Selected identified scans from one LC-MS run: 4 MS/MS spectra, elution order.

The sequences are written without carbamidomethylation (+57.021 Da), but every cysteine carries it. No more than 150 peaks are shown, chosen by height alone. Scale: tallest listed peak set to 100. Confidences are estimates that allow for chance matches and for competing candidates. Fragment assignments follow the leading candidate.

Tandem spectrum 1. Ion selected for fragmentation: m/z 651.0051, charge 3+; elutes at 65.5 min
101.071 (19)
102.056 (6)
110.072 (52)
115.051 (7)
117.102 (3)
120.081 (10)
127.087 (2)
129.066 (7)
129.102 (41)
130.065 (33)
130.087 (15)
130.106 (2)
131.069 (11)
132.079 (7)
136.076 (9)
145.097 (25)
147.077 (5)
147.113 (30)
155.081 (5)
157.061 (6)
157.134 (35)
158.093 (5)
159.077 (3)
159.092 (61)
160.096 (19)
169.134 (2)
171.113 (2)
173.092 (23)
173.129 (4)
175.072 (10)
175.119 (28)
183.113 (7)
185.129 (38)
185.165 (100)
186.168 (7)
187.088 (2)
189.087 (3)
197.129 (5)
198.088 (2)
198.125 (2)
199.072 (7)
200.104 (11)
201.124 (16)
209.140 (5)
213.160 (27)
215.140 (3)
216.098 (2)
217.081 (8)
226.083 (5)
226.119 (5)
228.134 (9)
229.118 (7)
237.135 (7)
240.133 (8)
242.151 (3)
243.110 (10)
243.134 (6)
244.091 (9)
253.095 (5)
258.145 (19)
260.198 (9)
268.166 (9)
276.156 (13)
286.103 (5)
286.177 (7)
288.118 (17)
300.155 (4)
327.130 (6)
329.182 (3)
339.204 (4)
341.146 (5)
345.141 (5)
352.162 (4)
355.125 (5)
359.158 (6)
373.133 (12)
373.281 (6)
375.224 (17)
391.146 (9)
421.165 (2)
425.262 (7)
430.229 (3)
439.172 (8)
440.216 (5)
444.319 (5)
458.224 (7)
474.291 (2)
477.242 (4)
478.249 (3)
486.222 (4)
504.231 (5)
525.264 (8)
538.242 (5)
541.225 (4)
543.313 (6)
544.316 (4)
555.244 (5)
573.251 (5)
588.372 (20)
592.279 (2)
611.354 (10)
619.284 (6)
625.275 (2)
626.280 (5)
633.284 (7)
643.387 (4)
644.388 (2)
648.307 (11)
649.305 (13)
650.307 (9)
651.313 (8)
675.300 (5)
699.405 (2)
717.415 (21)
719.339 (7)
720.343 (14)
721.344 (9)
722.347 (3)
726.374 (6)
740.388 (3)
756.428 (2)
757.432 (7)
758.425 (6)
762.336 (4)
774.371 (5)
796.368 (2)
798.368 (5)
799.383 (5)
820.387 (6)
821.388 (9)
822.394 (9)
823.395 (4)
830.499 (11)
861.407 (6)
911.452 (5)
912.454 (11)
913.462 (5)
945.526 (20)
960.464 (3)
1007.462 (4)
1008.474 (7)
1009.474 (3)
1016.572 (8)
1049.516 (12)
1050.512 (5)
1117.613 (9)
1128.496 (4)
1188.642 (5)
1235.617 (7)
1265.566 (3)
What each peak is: 147.113 (y1), 276.156 (y2), 375.224 (y3), 474.291 (y4), 611.354 (y5), 726.374 (y6), 912.454 (y7), 1049.516 (y8), 525.264 (y8(2+)), 1235.617 (y10), 213.160 (b2), 129.102 (y1-H2O), 130.087 (y1-NH3), 258.145 (y2-H2O), 774.371 (y13-NH3(2+)), 861.407 (y15-NH3(2+)), 185.165 (a2), 352.162 (internal DHV), 391.146 (internal SSSE), 439.172 (internal HWD), 538.242 (internal VHWD), 102.056 (E immonium), 110.072 (H immonium), 159.092 (W immonium), 130.106 (y1-H2O M+1), 160.096 (W immonium M+1), 186.168 (a2 M+1), 913.462 (y7 M+1), 1050.512 (y8 M+1)
Leading candidate: VLSSSEISVHWDHVVEK
Chance of being right: 0.99
Modified residues: none | Precursor neutral mass: 1949.993 Da
Probably co-isolated: IATADIEGSALLK, charge 2, m/z 651.37; its peaks: 185.129 (b2), 260.198 (y2), 286.177 (b3), 373.281 (y3), 444.319 (y4), 588.372 (y6), 717.415 (y7), 830.499 (y8), 945.526 (y9), 1117.613 (y11), 1188.642 (y12)

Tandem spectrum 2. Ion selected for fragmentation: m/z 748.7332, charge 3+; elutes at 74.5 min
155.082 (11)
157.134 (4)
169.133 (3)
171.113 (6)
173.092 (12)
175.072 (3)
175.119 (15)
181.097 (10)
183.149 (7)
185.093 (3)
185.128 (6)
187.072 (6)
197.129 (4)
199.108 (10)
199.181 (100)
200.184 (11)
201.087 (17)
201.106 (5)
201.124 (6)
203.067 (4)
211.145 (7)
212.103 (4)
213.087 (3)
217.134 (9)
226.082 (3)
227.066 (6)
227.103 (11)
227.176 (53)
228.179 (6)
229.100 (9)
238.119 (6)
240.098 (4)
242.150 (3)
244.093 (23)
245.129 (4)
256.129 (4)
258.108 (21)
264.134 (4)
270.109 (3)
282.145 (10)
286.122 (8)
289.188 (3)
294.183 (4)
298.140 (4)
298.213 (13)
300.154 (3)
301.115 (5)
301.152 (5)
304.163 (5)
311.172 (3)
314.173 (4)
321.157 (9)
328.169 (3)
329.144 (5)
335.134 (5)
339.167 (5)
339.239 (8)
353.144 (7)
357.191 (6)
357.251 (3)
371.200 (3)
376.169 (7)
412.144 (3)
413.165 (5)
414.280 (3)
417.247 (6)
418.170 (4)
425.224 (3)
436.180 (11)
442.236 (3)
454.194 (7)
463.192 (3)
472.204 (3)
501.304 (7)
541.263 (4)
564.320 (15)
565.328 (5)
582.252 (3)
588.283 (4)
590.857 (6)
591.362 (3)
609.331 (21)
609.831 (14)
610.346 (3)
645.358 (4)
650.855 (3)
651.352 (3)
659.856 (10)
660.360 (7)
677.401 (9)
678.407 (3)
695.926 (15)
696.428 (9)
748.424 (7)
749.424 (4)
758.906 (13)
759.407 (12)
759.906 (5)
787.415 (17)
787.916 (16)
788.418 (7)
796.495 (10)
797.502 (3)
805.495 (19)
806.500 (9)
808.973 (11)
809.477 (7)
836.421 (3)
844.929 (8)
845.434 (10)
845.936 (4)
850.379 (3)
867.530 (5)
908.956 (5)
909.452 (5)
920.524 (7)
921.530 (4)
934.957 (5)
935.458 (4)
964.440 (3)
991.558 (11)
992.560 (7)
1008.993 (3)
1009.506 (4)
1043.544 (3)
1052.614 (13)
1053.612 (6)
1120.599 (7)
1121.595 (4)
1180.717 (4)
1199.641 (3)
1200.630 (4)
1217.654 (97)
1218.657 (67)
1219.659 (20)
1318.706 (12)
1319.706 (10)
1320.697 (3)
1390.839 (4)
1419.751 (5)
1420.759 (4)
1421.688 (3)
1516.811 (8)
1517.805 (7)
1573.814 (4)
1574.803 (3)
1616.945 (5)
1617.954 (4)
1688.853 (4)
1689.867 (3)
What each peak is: 357.251 (y3), 501.304 (y5), 796.495 (y8), 867.530 (y9), 1052.614 (y11), 1180.717 (y12), 590.857 (y12(2+)), 1390.839 (y14), 695.926 (y14(2+)), 1616.945 (y16), 808.973 (y16(2+)), 244.093 (b2), 301.115 (b3), 339.239 (y3-H2O), 242.150 (y5-H2O(2+)), 226.082 (b2-H2O), 227.066 (b2-NH3), 591.362 (y12(2+) M+1), 696.428 (y14(2+) M+1), 797.502 (y8 M+1), 809.477 (y16(2+) M+1), 1053.612 (y11 M+1), 1617.954 (y16 M+1)
Leading candidate: DQGPMVPEPLKGQAPVVSGPLK
Chance of being right: 0.90
Modified residues: none | Precursor neutral mass: 2243.178 Da

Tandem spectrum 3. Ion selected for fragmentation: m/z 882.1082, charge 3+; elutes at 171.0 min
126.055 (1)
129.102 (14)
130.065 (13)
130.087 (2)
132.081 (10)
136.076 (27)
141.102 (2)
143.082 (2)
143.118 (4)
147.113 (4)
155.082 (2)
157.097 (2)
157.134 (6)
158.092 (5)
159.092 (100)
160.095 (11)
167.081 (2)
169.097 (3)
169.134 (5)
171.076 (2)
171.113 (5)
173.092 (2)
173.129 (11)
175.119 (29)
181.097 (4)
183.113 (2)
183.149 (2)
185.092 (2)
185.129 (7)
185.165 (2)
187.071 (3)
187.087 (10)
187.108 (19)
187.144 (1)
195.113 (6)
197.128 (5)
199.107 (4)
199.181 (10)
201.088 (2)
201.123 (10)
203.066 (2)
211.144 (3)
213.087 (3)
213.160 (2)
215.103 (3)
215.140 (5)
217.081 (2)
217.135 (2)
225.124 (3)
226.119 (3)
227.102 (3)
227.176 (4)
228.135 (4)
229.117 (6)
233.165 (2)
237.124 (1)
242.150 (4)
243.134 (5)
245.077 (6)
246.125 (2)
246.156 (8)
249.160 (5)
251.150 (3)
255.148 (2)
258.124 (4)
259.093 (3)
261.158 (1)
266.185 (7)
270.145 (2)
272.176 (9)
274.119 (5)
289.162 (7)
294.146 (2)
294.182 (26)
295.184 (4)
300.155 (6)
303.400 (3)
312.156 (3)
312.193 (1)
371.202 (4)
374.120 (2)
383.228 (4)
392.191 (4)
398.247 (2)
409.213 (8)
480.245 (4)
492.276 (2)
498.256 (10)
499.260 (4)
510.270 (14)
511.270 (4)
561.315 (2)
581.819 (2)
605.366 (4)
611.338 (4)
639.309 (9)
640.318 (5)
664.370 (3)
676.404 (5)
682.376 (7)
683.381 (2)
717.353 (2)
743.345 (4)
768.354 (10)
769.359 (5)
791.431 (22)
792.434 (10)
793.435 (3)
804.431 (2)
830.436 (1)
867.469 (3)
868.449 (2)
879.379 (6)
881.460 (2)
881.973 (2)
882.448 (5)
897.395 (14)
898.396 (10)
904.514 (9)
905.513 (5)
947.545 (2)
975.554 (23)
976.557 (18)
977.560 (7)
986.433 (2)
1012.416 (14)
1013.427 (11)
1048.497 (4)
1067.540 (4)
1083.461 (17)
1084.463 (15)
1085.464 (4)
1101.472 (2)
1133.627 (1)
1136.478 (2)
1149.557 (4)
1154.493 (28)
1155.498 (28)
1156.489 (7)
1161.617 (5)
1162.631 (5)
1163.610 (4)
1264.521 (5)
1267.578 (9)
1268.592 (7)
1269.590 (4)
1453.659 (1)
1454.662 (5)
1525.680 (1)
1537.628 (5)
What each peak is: 175.119 (y1), 289.162 (y3), 717.353 (y7), 830.436 (y8), 1149.557 (y11), 242.150 (b3), 398.247 (b4), 867.469 (b9), 1067.540 (b11), 158.092 (y1-NH3), 1163.610 (b12-NH3), 581.819 (b12-H2O(2+))
Leading candidate: GALRPGSLDAEIDSLTSMLAELDGGR
Chance of being right: 0.90
Modified residues: none | Precursor neutral mass: 2643.303 Da
Probably co-isolated: DVPPVPTLADIAWIAADEEETYAR, charge 3, m/z 881.43; its peaks: 215.103 (b2), 246.156 (y2), 312.156 (b3), 510.270 (y4), 639.309 (y5), 768.354 (y6), 897.395 (y7), 1012.416 (y8), 1083.461 (y9), 1154.493 (y10), 1267.578 (y11), 1453.659 (y12)

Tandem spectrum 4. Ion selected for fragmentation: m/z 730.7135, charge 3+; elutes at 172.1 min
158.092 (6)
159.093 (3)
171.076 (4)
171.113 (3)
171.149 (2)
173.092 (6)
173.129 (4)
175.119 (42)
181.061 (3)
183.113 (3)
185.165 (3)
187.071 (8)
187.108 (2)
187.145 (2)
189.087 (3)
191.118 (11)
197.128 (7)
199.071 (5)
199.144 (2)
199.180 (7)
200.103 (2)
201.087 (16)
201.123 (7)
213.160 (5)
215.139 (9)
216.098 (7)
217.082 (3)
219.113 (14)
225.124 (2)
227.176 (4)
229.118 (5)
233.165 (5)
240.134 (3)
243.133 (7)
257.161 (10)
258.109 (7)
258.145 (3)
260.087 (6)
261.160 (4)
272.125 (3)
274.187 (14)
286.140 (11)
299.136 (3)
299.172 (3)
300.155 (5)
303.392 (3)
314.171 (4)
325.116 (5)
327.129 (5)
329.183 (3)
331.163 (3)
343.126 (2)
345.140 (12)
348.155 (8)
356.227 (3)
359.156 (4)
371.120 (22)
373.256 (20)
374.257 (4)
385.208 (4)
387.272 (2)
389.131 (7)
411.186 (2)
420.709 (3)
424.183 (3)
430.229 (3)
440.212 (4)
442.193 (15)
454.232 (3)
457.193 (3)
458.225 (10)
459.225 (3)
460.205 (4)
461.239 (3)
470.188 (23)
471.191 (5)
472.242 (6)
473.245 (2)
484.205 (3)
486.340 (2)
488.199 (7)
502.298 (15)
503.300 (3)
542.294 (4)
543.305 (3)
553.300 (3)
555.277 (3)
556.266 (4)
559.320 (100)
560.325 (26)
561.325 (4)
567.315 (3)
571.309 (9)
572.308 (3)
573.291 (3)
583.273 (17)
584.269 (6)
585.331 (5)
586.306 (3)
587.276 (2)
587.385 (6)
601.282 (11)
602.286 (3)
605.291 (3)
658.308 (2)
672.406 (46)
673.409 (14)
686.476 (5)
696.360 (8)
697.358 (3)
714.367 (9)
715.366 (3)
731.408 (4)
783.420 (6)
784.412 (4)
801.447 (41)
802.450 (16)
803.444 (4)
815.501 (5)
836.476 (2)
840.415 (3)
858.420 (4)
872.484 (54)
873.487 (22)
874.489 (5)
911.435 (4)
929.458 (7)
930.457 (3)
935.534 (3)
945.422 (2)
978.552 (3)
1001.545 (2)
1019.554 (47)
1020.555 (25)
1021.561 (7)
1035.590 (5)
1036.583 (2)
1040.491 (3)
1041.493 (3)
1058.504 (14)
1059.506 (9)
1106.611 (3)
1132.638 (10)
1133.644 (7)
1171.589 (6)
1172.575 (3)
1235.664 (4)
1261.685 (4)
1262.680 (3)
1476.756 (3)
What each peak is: 175.119 (y1), 274.187 (y2), 373.256 (y3), 502.298 (y4), 559.320 (y5), 672.406 (y6), 801.447 (y7), 872.484 (y8), 1019.554 (y9), 1132.638 (y10), 1261.685 (y11), 217.082 (b2), 389.131 (b4), 488.199 (b5), 601.282 (b6), 714.367 (b7), 858.420 (b9), 929.458 (b10), 1058.504 (b11), 1171.589 (b12), 158.092 (y1-NH3), 257.161 (y2-NH3), 356.227 (y3-NH3), 542.294 (y5-NH3), 1001.545 (y9-H2O), 199.071 (b2-H2O), 371.120 (b4-H2O), 470.188 (b5-H2O), 583.273 (b6-H2O), 696.360 (b7-H2O), 840.415 (b9-H2O), 1040.491 (b11-H2O), 189.087 (a2), 460.205 (a5), 573.291 (a6), 171.113 (internal LG), 171.149 (internal VV-CO), 173.092 (internal AE-CO), 173.129 (internal LS-CO), 183.113 (internal LS-H2O), 185.165 (internal VL-CO), 187.071 (internal GE), 191.118 (internal FA-CO), 199.144 (internal VV), 199.180 (internal LL-CO), 201.087 (internal AE), 201.123 (internal LS), 213.160 (internal VL), 215.139 (internal EI-CO), 216.098 (internal SGA), 219.113 (internal FA), 225.124 (internal EI-H2O), 227.176 (internal LL), 229.118 (internal EV), 233.165 (internal IF-CO), 240.134 (internal LSG-H2O), 243.133 (internal EI), 258.109 (internal GAE), 258.145 (internal LSG), 260.087 (internal SGD), 261.160 (internal IF), 272.125 (internal GDV), 286.140 (internal GEV), 300.155 (internal ELG), 314.171 (internal AEI), 329.183 (internal LSGA), 345.140 (internal SGAE), 348.155 (internal FAE), 359.156 (internal SGDV), 385.208 (internal GDVL), 461.239 (internal AEIF), 374.257 (y3 M+1), 471.191 (b5-H2O M+1), 503.300 (y4 M+1), 560.325 (y5 M+1), 561.325 (y5 M+2), 602.286 (b6 M+1), 673.409 (y6 M+1), 697.358 (b7-H2O M+1), 715.366 (b7 M+1), 802.450 (y7 M+1), 873.487 (y8 M+1), 874.489 (y8 M+2), 930.457 (b10 M+1), 1020.555 (y9 M+1), 1021.561 (y9 M+2), 1041.493 (b11-H2O M+1), 1059.506 (b11 M+1), 1133.644 (y10 M+1), 1262.680 (y11 M+1)
Leading candidate: ESGDVLLSGAEIFAELGEVVR
Chance of being right: 0.99
Modified residues: none | Precursor neutral mass: 2189.119 Da

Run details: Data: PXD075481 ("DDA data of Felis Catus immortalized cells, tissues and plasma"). Source species: Felis catus. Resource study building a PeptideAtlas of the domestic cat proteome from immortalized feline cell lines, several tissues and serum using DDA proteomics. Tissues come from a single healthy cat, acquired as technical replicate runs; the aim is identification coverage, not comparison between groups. Experimental condition: material: brain tissue; health: healthy. Cleaved with trypsin. The fragmentation method was HCD, and the measurements were made on Q Exactive HF.